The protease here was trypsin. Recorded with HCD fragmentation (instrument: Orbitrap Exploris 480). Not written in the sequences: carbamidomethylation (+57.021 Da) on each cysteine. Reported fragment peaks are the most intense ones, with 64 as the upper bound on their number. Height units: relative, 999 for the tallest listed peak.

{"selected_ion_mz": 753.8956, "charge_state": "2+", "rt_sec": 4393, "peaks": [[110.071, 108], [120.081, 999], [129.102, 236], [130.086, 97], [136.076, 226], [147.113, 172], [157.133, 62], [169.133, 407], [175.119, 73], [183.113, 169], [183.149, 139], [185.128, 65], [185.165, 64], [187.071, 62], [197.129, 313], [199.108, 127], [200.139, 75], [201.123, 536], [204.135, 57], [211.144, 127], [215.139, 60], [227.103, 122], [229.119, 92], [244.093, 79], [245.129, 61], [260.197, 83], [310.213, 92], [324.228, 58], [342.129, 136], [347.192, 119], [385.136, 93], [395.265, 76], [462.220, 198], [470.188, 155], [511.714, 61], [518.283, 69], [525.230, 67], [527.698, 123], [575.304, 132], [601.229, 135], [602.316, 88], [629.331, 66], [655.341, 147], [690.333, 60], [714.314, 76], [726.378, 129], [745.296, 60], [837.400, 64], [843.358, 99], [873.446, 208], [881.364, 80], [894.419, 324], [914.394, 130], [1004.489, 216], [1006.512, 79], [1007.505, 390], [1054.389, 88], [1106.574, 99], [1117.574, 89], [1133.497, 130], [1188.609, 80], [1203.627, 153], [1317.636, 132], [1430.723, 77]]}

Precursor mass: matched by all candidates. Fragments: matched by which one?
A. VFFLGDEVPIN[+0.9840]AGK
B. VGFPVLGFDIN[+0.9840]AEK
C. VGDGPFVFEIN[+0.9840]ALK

Candidate B, VGFPVLGFDIN[+0.9840]AEK. Matched b and y ion counts: 3 for A, 11 for B and 2 for C.

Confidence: 99%
Interpreted peaks:
m/z 120.081: immonium F
m/z 1007.505: y_9
m/z 894.419: y_8
m/z 129.102: a_2
m/z 462.220: y_4
m/z 147.113: y_1
m/z 1203.627: y_11
m/z 575.304: y_5
m/z 347.192: y_3
m/z 1106.574: y_10
m/z 130.086: y_1-NH3
m/z 310.213: internal PVL
m/z 602.316: y_11^2
m/z 629.331: internal PVLGFD
m/z 837.400: y_7
m/z 690.333: y_6